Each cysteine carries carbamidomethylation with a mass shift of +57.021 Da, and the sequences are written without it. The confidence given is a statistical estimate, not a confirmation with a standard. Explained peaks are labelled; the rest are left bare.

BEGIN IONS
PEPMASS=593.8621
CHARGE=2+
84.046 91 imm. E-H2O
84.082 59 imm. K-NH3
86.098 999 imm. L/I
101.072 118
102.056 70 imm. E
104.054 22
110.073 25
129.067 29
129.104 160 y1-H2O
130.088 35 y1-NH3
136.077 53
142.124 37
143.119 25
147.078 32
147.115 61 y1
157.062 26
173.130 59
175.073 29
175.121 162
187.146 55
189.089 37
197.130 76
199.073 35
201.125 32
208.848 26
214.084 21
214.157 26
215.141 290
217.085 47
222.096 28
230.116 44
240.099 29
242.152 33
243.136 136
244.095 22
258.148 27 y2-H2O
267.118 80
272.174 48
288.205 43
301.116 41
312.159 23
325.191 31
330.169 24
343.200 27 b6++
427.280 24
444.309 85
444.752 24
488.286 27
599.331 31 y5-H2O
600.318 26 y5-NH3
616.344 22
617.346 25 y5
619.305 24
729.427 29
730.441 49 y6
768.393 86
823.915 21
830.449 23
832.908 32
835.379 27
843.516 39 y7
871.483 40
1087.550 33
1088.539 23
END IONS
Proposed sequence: KTNLIN[Deamidated]LIEK
How sure: 98%
Monoisotopic mass: 1185.6969 Da
Precursor error: +10.7 ppm
Backbone bonds with an ion: 5 of 9
Neutral mass: 1185.710 Da

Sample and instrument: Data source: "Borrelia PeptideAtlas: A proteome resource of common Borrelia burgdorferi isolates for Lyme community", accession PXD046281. The sample material stems from Borreliella burgdorferi. Conditions of this sample: strain: B31; time: stationary phase; method: Q Exactive.